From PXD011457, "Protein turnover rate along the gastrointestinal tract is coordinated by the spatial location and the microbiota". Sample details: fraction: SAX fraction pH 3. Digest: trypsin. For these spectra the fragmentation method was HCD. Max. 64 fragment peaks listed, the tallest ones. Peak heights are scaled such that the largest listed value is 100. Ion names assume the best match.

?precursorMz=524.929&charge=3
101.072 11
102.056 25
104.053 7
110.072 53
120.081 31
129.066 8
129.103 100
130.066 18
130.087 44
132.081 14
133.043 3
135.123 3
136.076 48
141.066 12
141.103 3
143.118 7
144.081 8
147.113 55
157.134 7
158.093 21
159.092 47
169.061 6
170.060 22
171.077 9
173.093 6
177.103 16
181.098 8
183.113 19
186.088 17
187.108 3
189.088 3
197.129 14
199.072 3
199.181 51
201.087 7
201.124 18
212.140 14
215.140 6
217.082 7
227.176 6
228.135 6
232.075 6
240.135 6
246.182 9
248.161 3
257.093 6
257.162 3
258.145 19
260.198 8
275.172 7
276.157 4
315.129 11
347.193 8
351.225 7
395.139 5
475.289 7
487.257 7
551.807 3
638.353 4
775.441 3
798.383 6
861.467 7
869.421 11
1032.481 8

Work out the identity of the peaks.
147.113: y1, 276.157: y2, 347.193: y3, 475.289: y4, 638.353: y5, 798.383: y6, 869.421: y7, 1032.481: y8, 227.176: b2, 129.103: y1-H2O, 130.087: y1-NH3, 258.145: y2-H2O, 199.181: a2, 315.129: int(NAE), 395.139: int(YAC[Carbamidomethyl]), 102.056: Imm-E, 133.043: Imm-C(cam), 136.076: Imm-Y

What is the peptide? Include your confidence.
1. LINAEYAC[Carbamidomethyl]YKAEK, probability 99%

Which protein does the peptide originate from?
Rap1 GTPase-activating protein 1 (Rap1gap, A2ALS5), residues 369 to 381.